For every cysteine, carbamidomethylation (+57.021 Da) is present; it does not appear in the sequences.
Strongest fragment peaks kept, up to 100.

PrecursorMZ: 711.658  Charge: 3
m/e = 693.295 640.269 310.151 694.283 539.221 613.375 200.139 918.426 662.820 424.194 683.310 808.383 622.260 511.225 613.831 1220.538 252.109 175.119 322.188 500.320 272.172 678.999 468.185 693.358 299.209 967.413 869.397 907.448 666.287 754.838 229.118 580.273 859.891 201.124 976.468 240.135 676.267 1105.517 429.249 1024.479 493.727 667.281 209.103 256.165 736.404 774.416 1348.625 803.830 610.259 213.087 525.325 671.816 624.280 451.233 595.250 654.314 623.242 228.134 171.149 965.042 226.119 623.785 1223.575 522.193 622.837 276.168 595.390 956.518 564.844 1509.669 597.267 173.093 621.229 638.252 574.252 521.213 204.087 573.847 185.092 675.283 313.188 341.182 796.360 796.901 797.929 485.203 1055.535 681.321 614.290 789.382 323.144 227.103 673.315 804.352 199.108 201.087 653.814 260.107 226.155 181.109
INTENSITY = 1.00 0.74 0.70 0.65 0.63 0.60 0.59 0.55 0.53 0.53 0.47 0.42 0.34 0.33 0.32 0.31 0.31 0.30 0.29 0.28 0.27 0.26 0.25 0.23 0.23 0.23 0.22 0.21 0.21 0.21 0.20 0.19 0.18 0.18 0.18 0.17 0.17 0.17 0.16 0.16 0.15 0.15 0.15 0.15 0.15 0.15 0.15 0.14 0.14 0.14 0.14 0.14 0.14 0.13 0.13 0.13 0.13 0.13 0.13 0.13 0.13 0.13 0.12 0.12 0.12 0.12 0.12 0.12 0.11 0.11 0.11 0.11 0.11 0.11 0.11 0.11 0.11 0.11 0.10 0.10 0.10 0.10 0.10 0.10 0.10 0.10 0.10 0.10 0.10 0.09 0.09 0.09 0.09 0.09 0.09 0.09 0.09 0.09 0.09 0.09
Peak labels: b2 200.14, y15-H3PO4^2 918.43, y6 808.38, y10-H3PO4 1220.54, y1 175.12, y2 322.19, parent-H3PO4^3 679.00, y5 693.36, b3 299.21, y15^2 967.41, y7 907.45, y12-H3PO4^2 754.84, y4 580.27, y8-H3PO4 976.47, y9-H3PO4 1105.52, y12^2 803.83, b12-H3PO4^2 671.82, y3 451.23, y3^2 226.12
Matches:
* AKVEVCKDES(+79.97)VDLEEFR: 0.99
Modifications: phosphorylation on S10
Theoretical neutral mass: 2131.9497 Da
Bonds covered: 10 of 16
Neutral mass: 2131.952 Da
Residues whose order the peaks leave open: A1-K2, E4-V5, C6-S10

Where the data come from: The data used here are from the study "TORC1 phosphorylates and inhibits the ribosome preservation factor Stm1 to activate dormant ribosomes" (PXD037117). The study covers Saccharomyces cerevisiae and Homo sapiens. Conditions of this sample: extract: phosphopeptides (Fe(III)-IMAC enrichment). MS instrument: Orbitrap Fusion Lumos.